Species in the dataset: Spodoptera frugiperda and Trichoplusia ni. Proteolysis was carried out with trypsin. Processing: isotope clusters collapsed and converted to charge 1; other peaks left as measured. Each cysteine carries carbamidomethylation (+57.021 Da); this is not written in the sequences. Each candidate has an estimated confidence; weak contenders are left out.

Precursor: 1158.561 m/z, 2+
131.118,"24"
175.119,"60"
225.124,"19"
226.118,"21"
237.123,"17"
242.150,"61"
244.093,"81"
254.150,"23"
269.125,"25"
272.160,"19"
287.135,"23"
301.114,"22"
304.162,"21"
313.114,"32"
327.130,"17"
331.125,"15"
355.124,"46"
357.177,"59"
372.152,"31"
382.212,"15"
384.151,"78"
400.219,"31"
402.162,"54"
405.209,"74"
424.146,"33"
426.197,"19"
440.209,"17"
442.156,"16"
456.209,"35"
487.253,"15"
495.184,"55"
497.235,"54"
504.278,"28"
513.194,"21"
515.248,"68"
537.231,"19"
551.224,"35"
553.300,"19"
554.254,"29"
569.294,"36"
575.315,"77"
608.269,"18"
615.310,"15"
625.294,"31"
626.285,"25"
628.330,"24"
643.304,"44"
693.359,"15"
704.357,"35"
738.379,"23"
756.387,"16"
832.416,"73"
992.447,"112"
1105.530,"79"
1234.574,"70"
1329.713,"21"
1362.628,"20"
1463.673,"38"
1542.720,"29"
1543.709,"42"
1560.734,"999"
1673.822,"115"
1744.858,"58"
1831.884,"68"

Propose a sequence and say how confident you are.
LQDGASALPTQEICGAEAVTER, probability 0.99

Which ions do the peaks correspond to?
175.12 -> y1 | 304.16 -> y2 | 405.21 -> y3 | 504.28 -> y4 | 575.32 -> y5 | 704.36 -> y6 | 832.42 -> y8 | 992.45 -> y9 | 1105.53 -> y10 | 1234.57 -> y11 | 1362.63 -> y12 | 1463.67 -> y13 | 1560.73 -> y14 | 1673.82 -> y15 | 1744.86 -> y16 | 1831.88 -> y17 | 242.15 -> b2 | 357.18 -> b3 | 643.30 -> b7 | 756.39 -> b8 | 287.14 -> y2-NH3 | 487.25 -> y4-NH3 | 1542.72 -> y14-H2O | 1543.71 -> y14-NH3 | 225.12 -> b2-NH3 | 554.25 -> b6-H2O | 625.29 -> b7-H2O | 738.38 -> b8-H2O | 615.31 -> a7 | 244.09 -> int QD | 254.15 -> int SAL-H2O | 272.16 -> int SAL | 301.11 -> int QDG | 331.13 -> int DGAS | 372.15 -> int QDGA | 456.21 -> int PTQE | 569.29 -> int PTQEI

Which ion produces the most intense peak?
m/z 1560.734 is due to y14, that is, the last 14 residues (PTQEICGAEAVTER), charge 1+.

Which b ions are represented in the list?
b2, b3, b7 and b8.

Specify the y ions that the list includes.
y1, y2, y3, y4, y5, y6, y8, y9, y10, y11, y12, y13, y14, y15, y16 and y17.